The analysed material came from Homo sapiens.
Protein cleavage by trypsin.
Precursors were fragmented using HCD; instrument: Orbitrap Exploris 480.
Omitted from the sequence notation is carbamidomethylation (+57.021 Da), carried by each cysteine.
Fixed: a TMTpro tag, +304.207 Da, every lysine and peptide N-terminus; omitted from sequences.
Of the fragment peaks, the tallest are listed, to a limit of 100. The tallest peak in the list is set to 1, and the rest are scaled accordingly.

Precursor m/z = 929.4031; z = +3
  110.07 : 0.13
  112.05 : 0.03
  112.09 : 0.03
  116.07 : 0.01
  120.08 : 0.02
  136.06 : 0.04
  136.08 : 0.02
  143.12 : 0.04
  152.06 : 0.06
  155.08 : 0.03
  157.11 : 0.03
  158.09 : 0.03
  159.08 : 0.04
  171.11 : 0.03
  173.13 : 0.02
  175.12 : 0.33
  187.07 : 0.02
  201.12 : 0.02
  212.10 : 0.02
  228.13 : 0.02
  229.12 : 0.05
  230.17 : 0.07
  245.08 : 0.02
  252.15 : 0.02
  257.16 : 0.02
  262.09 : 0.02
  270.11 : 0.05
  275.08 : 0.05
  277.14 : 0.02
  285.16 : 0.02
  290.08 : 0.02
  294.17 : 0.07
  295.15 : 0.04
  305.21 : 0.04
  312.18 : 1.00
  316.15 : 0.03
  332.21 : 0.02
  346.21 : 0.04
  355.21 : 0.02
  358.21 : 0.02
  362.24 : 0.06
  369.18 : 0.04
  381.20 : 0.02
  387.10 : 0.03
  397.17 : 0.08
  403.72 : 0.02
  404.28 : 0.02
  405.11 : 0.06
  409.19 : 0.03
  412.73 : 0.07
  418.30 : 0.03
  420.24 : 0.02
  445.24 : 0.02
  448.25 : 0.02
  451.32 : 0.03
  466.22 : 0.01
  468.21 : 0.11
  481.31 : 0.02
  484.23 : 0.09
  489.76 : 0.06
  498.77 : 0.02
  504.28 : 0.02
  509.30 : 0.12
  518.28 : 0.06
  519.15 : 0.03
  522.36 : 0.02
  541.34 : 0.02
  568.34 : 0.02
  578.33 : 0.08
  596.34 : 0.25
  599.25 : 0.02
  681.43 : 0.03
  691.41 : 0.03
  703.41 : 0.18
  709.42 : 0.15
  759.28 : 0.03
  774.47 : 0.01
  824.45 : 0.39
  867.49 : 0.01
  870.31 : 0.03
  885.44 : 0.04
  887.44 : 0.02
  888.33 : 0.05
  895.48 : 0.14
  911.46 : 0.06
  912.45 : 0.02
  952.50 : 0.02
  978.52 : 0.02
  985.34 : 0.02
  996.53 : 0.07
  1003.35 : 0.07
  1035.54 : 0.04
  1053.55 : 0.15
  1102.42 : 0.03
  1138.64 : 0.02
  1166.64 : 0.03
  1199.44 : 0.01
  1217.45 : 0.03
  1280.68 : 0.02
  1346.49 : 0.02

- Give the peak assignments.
  Imm-H = 110.07, Imm-R-17 = 112.09, Imm-F = 120.08, int GL-28 = 143.12, y1-18 = 157.11, y1-17 = 158.09, int TG = 159.08, int GL = 171.11, int SL-28 = 173.13, y1 = 175.12, int DA = 187.07, int SL = 201.12, int LN = 228.13, int LD = 229.12, int ED = 245.08, int CE-28 = 262.09, int NC = 275.08, int GLN = 285.16, int CE = 290.08, y2-18 = 294.17, y2-17 = 295.15, intact tag = 305.21, y2 = 312.18, int SLD = 316.15, b1 = 362.24, int CED-18 = 387.10, int CED = 405.11, y3-18 = 409.19, y4-18 = 466.22, a2 = 481.31, y4 = 484.23, b2 = 509.30, int NCED = 519.15, a3 = 568.34, b3-18 = 578.33, b3 = 596.34, y5 = 599.25, a4 = 681.43, b4-18 = 691.41, b4 = 709.42, y6 = 759.28, b5 = 824.45, a6 = 867.49, y7-18 = 870.31, y7 = 888.33, b6 = 895.48, b7-18 = 978.52, y8-18 = 985.34, b7 = 996.53, y8 = 1003.35, b8-18 = 1035.54, b8 = 1053.55, y9 = 1102.42, a9 = 1138.64, b9 = 1166.64, y10-18 = 1199.44, y10 = 1217.45, b10 = 1280.68, y11 = 1346.49

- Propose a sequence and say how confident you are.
  1) GFSLDATGLNCEDVDECDGN[Deamidated]HR [0.99]

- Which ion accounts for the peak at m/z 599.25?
  The peak at m/z 599.25 belongs to y5, i.e. the last 5 residues (DGNHR), charge 1+.

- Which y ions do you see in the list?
  y1, y2, y4, y5, y6, y7, y8, y9, y10 and y11.